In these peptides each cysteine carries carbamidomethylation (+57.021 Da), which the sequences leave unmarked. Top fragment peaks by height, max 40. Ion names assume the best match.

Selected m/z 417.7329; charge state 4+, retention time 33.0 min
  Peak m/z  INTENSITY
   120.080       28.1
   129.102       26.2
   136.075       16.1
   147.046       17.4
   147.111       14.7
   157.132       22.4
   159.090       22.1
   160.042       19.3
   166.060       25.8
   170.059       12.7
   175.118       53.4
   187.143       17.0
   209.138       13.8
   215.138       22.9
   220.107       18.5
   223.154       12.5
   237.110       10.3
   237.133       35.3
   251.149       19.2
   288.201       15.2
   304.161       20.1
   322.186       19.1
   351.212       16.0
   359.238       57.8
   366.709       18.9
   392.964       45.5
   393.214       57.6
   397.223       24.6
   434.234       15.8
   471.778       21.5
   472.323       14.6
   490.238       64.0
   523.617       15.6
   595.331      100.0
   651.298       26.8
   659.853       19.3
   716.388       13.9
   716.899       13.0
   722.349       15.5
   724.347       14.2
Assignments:
175.118 y1
304.161 y2
490.238 y3
724.347 y5
595.331 y9++
397.223 y9+++
659.853 y10++
716.388 y11++
523.617 y12+++
392.964 y12++++
237.133 b2
237.110 y3-NH3++
209.138 a2
159.090 imm. W
393.214 y12++++ M+1
Hits:
1. VHLEPVRIPHWER	99%
Mods: none; Error: -1.9 ppm; Cleavages seen: 8 of 12; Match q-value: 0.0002; Protein match: Carboxypeptidase Q (CPQ, Q9Y646); Location: 103-115; Neutral mass: 1666.902 Da; Residues whose order the peaks leave open: P5-I8, P9-H10

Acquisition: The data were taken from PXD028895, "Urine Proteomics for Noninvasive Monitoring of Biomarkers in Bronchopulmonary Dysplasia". Species: Homo sapiens. Proteolysis was carried out with trypsin. For these measurements the instrument was Q Exactive and fragmentation was done by HCD.